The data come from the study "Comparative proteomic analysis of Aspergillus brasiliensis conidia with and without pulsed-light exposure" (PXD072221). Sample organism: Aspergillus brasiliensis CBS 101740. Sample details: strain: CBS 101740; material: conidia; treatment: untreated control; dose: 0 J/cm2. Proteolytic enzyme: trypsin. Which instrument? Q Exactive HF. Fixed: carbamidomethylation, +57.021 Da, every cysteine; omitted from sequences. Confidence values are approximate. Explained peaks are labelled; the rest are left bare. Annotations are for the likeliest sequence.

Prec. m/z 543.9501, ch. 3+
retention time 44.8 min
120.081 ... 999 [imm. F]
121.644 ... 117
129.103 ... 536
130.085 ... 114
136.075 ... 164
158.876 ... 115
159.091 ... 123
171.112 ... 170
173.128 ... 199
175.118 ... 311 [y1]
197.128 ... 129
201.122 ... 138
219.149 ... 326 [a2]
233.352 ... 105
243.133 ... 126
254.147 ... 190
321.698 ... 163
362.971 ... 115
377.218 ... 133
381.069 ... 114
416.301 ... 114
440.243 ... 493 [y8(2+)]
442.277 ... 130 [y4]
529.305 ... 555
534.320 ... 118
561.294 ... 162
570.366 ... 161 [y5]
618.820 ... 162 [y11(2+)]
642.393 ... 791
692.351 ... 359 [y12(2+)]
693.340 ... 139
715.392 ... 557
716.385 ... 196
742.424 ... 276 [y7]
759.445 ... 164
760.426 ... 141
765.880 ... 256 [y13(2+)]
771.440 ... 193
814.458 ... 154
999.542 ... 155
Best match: VFFDIEHGDKPLGR
Match probability: 99%
PTMs: none | Monoisotopic mass: 1628.8311 Da | Precursor mass error: -1.6 ppm | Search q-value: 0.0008 | Species: Aspergillus brasiliensis | Measured neutral mass: 1628.828 Da | Residues the ladder does not order: D4-E6, G8-D9, P11-G13